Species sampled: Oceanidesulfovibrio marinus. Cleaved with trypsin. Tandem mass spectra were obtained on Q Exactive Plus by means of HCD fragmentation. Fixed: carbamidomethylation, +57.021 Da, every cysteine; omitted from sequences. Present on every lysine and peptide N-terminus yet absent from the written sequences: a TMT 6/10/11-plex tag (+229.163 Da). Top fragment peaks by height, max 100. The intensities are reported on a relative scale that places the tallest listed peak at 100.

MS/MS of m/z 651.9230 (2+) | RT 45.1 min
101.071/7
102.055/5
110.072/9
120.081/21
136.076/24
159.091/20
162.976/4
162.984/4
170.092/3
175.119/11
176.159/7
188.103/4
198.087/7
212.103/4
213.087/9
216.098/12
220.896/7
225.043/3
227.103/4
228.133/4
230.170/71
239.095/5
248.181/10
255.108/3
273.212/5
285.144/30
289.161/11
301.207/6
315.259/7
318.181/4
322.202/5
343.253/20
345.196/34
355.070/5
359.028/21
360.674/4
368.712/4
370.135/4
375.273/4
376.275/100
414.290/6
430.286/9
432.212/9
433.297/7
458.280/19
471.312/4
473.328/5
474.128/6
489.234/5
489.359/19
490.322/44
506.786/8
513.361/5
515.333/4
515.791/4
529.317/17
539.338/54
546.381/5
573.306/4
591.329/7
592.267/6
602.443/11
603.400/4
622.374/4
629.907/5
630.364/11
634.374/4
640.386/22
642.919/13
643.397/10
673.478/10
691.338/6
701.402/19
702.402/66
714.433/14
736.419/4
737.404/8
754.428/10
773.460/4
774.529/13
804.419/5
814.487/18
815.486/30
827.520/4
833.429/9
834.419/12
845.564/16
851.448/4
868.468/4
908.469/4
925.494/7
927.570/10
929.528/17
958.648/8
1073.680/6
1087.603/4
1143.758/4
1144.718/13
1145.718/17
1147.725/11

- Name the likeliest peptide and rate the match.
  #1 DIATALLK (prob. 99%)

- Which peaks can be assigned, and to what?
  m/z 230.170: whole tag
m/z 345.196: b1
m/z 376.275: y1
m/z 430.286: a2
m/z 458.280: b2
m/z 471.312: y7-NH3^2
m/z 489.359: y2
m/z 529.317: b3
m/z 602.443: y3
m/z 630.364: b4
m/z 642.919: precursor-H2O^2
m/z 673.478: y4
m/z 701.402: b5
m/z 774.529: y5
m/z 814.487: b6
m/z 845.564: y6
m/z 927.570: b7
m/z 958.648: y7

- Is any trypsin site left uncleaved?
  Missed cleavages: none.